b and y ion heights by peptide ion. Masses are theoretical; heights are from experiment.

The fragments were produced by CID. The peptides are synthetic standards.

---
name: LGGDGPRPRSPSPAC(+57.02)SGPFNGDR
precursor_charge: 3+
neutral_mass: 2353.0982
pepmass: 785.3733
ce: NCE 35
mz_array: [228.134,231.109,327.172,343.161,347.167,353.169,400.183,425.196,453.749,461.210,497.235,497.265,505.211,540.730,545.791,589.256,589.307,608.279,653.337,673.352,681.299,705.331,750.389,753.368,762.353,796.884,825.394,849.385,851.392,873.921,906.490,947.455,993.522,1004.476,1009.416,1032.987,1080.453,1090.500,1090.575,1092.504,1177.505,1177.607,1264.537,1274.660,1345.697,1361.590,1448.622,1505.728]
intensity_array: [4,5,9,16,16,12,14,30,40,25,45,45,19,11,12,148,148,26,59,61,27,120,90,183,269,16,136,172,278,16,13,102,19,107,109,33,67,1000,1000,36,122,122,20,1,1,51,18,2]
label: ["b3","y4++","b7++","b4","y3","y6++","b5","y8++","b9++","y4","b6","b10++","y9++","y10++","b11++","y11++","b12++","y5","b7","b14++","y13++","y6","b8","b15++","y7","b16++","b17++","y8","y16++","b18++","b9","b19++","b10","b20++","y9","b21++","y10","b22++","b11","y21++","y11","b12","y12","b13","b14","y13","y14","b15"]

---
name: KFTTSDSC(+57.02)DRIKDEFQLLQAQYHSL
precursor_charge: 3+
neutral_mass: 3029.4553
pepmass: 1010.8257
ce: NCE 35
mz_array: [324.161,356.193,377.218,384.182,464.197,478.266,480.251,519.256,521.711,565.298,599.761,647.315,656.304,674.356,680.325,718.352,720.351,767.357,777.865,796.391,842.386,846.410,860.439,915.920,916.981,927.388,959.495,979.949,995.031,1036.491,1042.415,1052.545,1072.579,1093.033,1132.560,1157.063,1176.076,1192.581,1198.516,1200.637,1233.589,1256.610,1277.106,1311.600,1327.629,1338.142,1347.706,1378.153,1406.672,1439.695,1451.687,1476.748,1554.722,1591.775,1683.764,1719.870,1830.833,1832.954,1958.891,1989.055]
intensity_array: [10,160,23,4,35,33,15,112,25,40,95,118,52,17,420,300,400,111,659,86,215,434,128,376,272,144,554,566,131,609,321,56,994,1000,50,730,801,575,87,136,80,634,89,124,356,923,191,764,103,7,549,383,32,106,22,15,16,24,2,20]
label: ["y5++","y3","b3","b7++","b8++","b4","y8++","y4","b9++","b5","b10++","y5","b11++","y11++","b6","y6","b12++","b7","b13++","y13++","b14++","y7","y14++","b15++","y15++","b8","y8","b16++","y16++","b17++","b9","y17++","y9","b18++","y18++","b19++","y19++","b20++","b10","y10","y20++","b21++","y21++","b11","y22++","b22++","y11","y23++","b23++","b12","y24++","y12","b13","y13","b14","y14","b15","y15","b16","y16"]

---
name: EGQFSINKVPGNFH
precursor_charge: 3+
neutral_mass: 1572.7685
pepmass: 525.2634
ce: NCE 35
mz_array: [156.077,187.071,209.098,286.135,303.145,315.130,335.669,399.716,417.188,452.730,456.738,462.198,474.210,502.264,513.280,549.230,550.790,556.796,571.262,579.301,630.330,636.323,662.314,670.331,694.359,709.857,722.870,776.357,798.426,904.452,912.469,1003.521]
intensity_array: [3,1,1,246,3,8,4,6,5,35,12,6,31,317,21,4,3,36,1000,6,54,1,4,5,8,3,3,4,1,25,1,35]
label: ["y1","b2","y3++","y5++","y2","b3","y6++","y7++","y3","b8++","y8++","b4","y4","b9++","y9++","b5","b10++","y10++","y5","b11++","y11++","b12++","b6","y6","y12++","b13++","y13++","b7","y7","b8","y8","b9"]

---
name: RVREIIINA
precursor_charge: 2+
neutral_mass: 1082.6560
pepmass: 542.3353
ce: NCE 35
mz_array: [204.098,256.177,271.164,317.182,327.706,384.248,412.278,430.266,440.790,497.811,654.405,672.393,828.494,880.573,927.562,994.616]
intensity_array: [78,24,133,70,122,336,440,38,635,1000,15,4,15,107,159,7]
label: ["y2","b2","b4++","y3","b5++","b6++","b3","y4","b7++","b8++","b5","y6","y7","b7","y8","b8"]

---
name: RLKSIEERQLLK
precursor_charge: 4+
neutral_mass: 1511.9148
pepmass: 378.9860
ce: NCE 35
mz_array: [147.113,187.144,199.647,200.139,219.818,243.154,243.163,251.173,260.197,262.833,270.192,286.168,299.705,305.847,329.224,338.201,343.541,364.227,372.552,373.281,393.745,398.287,415.250,418.582,456.277,458.267,485.319,501.340,514.809,558.325,570.828,598.404,622.372,627.370,657.441,678.914,683.912,786.483,856.489,915.526]
intensity_array: [162,23,33,10,3,224,224,130,81,14,267,212,62,49,138,131,133,182,262,93,500,994,38,702,292,1000,106,83,375,399,192,12,22,490,19,7,6,8,18,5]
label: ["y1","y3++","b3++","b5+++","y5+++","b6+++","b4++","y4++","y2","y6+++","b2","b7+++","b5++","y7+++","y5++","b8+++","y8+++","b6++","y9+++","y3","y6++","b3","y10+++","b10+++","b11+++","y7++","b4","y4","y8++","y9++","b9++","b5","y10++","b10++","y5","y11++","b11++","y6","b7","y7"]

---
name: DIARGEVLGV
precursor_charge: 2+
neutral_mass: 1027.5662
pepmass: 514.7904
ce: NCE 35
mz_array: [175.108,229.118,288.192,300.155,371.198,387.260,400.735,427.740,456.251,456.257,573.324,642.321,729.425,741.389,800.462,854.473,911.495,913.547]
intensity_array: [277,47,284,10,12,93,19,248,578,578,31,127,26,534,163,1000,191,4]
label: ["y2","b2","y3","b3","b7++","y4","y8++","b8++","b9++","b4","y6","b6","y7","b7","y8","b8","b9","y9"]

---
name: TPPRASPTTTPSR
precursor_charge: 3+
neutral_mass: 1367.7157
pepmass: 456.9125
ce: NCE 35
mz_array: [175.119,180.106,199.108,226.634,230.629,262.151,262.153,281.153,305.669,331.677,354.195,359.204,380.203,404.719,423.719,452.262,460.251,505.767,523.299,537.289,554.293,561.299,585.815,597.809,610.331,634.341,662.347,707.383,759.400,808.431,846.432,909.479,917.469,1010.527]
intensity_array: [38,39,181,6,42,26,26,23,72,6,75,471,155,219,248,17,21,104,21,31,20,301,1000,30,152,78,57,10,47,51,1,17,3,14]
label: ["y1","y3++","b2","b4++","y4++","y2","b5++","y5++","b6++","y6++","b7++","y3","y7++","b8++","y8++","b4","y4","b10++","b5","y10++","b11++","y5","y11++","b12++","b6","y12++","y6","b7","y7","b8","y8","b9","y9","b10"]

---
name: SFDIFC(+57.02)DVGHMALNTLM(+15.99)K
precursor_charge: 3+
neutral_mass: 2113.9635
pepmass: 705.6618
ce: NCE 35
mz_array: [235.108,294.148,350.135,368.207,407.232,463.219,469.246,508.280,537.775,566.286,589.750,610.287,615.820,622.323,673.334,690.789,735.407,747.331,753.349,770.318,804.353,806.444,826.883,883.425,885.345,911.419,937.485,940.939,984.413,984.936,1014.473,1041.435,1074.543,1131.565,1230.633,1380.571]
intensity_array: [54,12,154,12,15,78,8,24,40,88,35,47,112,74,106,137,74,47,242,33,18,16,841,257,36,21,63,1000,67,67,23,15,1,4,1,12]
label: ["b2","y2","b3","y6++","y3","b4","y8++","y4","y9++","y10++","b10++","b5","y11++","y5","y12++","b12++","y6","b13++","y13++","b6","b14++","y7","y14++","y15++","b7","b16++","y8","y16++","b8","b17++","y17++","b9","y9","y10","y11","b12"]

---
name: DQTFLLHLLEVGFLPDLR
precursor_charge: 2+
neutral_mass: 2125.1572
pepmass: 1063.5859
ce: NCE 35
mz_array: [345.140,403.230,492.209,500.283,541.306,605.293,613.367,655.361,704.901,718.377,757.406,760.435,761.443,817.457,855.436,862.475,891.519,916.525,919.988,968.520,976.530,1006.072,1045.568,1081.604,1158.652,1210.647,1271.736,1309.715,1366.737,1408.795,1513.805,1521.879,1626.889,1634.963,1723.942,1782.031,1838.969,1883.079,1952.053]
intensity_array: [17,11,7,317,28,128,279,21,94,92,8,220,116,962,376,18,94,609,74,624,12,604,872,394,777,570,630,689,158,1000,222,350,510,128,42,23,375,32,41]
label: ["b3","y3","b4","y4","b9++","b5","y5","b11++","y12++","b6","b13++","y6","y13++","y7","b7","b15++","y15++","y8","b16++","b8","b17++","y17++","y9","b9","y10","b10","y11","b11","b12","y12","b13","y13","b14","y14","b15","y15","b16","y16","b17"]

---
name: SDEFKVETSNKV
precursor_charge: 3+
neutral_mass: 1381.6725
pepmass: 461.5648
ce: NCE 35
mz_array: [203.066,224.132,246.181,274.656,304.140,332.109,360.224,388.711,418.195,447.256,452.759,479.177,512.235,526.293,548.304,569.257,590.814,607.272,633.304,648.328,677.346,706.341,776.415,835.383,936.431,1137.506]
intensity_array: [70,1,15,17,9,25,19,30,27,69,434,6,12,83,27,9,281,7,1000,38,12,2,9,5,1,1]
label: ["b2","y4++","y2","y5++","b5++","b3","y3","y7++","b7++","y4","y8++","b4","b9++","y9++","y5","b10++","y10++","b5","b11++","y11++","y6","b6","y7","b7","b8","b10"]

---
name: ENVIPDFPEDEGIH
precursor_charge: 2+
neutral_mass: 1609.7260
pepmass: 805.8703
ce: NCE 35
mz_array: [244.093,269.161,326.182,343.161,398.677,455.225,456.245,472.211,553.298,570.252,578.251,634.793,668.325,684.328,699.294,741.349,796.347,815.393,912.446,943.416,1041.489,1058.443,1155.495,1156.516,1268.579,1285.558,1342.580,1367.648,1455.664,1481.691]
intensity_array: [17,1,12,140,1,8,139,1,1,3,48,32,5,4,2,3,69,12,1,34,1,8,1000,379,49,2,1,8,4,1]
label: ["b2","y2","y3","b3","y7++","y4","b4","y8++","b5","y5","y10++","y11++","b6","y12++","y6","y13++","y7","b7","b8","y8","b9","y9","y10","b10","y11","b11","b12","y12","b13","y13"]